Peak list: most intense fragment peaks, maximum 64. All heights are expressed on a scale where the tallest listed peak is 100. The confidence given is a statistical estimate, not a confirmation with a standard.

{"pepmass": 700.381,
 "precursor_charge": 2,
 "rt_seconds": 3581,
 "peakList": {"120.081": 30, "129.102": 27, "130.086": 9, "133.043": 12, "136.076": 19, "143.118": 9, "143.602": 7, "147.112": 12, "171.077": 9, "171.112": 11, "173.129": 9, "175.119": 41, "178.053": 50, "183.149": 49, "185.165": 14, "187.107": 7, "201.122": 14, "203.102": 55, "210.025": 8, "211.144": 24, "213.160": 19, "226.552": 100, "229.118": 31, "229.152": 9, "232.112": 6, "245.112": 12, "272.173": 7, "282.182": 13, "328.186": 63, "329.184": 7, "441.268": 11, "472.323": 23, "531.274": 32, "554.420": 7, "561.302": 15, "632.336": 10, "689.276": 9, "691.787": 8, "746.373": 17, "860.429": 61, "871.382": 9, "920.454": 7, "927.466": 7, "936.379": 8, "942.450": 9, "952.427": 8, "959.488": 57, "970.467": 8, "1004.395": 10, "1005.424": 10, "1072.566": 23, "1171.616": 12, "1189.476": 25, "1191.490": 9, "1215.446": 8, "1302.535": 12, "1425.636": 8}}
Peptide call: IDVLVNNAGITRD
Assignment confidence: very high, 99%
Modifications: none | Elemental formula: C59H102N18O21 | Explained intensity: 28% | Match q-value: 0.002 | Neutral mass: 1398.747 Da | Cleavage: one end was not made by the enzyme
Fragment assignments:
a2	201.122
b2	229.118
b3	328.186
b4	441.268
y5	561.302
y6	632.336
y7	746.373
y8	860.429
y9-NH3	942.450
y9	959.488
y10	1072.566

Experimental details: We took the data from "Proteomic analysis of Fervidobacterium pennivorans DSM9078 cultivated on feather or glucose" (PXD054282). Derived from Fervidobacterium pennivorans DSM 9078. Conditions of this sample: strain: DSM 9078; genome: CP003260. Enzyme: trypsin. Instrument used: Orbitrap Exploris 480.